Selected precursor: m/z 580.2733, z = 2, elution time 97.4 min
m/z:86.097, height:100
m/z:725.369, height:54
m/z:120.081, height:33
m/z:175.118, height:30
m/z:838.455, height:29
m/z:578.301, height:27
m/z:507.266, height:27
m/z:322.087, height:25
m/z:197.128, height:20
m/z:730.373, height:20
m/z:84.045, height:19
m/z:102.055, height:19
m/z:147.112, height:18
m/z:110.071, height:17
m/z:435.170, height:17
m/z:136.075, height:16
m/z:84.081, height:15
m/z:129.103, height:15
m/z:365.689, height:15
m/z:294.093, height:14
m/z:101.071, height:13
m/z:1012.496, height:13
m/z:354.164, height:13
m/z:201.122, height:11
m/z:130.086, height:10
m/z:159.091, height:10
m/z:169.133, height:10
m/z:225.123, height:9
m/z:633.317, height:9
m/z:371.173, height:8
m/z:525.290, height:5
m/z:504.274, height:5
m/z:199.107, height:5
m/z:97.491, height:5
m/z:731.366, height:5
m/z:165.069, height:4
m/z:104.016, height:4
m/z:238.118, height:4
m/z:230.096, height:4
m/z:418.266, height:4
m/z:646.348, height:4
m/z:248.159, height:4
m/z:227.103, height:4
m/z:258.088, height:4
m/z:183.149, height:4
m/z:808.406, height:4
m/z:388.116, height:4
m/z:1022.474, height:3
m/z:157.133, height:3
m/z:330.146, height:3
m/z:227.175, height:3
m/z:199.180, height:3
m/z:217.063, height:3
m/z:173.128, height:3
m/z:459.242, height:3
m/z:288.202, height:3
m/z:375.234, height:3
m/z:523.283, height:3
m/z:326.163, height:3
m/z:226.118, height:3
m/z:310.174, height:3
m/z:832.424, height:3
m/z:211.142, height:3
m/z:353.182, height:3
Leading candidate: M(ox)C(pam)LFAGFQR - high
Modified residues: oxidation on M1 and propionamide on C2 | Elemental formula: C51H78N14O13S2 | Bond coverage: 6 of 8 | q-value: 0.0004 | Protein: Heterogeneous nuclear ribonucleoprotein U (Hnrnpu, Q8VEK3) | Location: 569-577 | Taxon: Mus musculus | Neutral mass: 1158.532 Da
Ions assigned: 84.045 [Q-NH3 immonium], 86.097 [L/I immonium], 101.071 [Q immonium], 120.081 [F immonium], 175.118 [y1], 258.088 [b2-CH4SO], 294.093 [a2], 322.087 [b2], 371.173 [b3-CH4SO], 435.170 [b3], 507.266 [y4], 578.301 [y5], 725.369 [y6], 838.455 [y7], 1012.496 [y8]

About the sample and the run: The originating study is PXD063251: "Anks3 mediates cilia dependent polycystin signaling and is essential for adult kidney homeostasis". Sample organism: Mus musculus. Recorded for this sample: strain: Pkd1 flox/flox; Pax8rtTA; TetOCre; material: primary kidney cell culture; extract: anti-Anks3 immunoprecipitate, 75 kDa gel band. Cleaved with trypsin. Mass spectrometer used: Q Exactive Plus.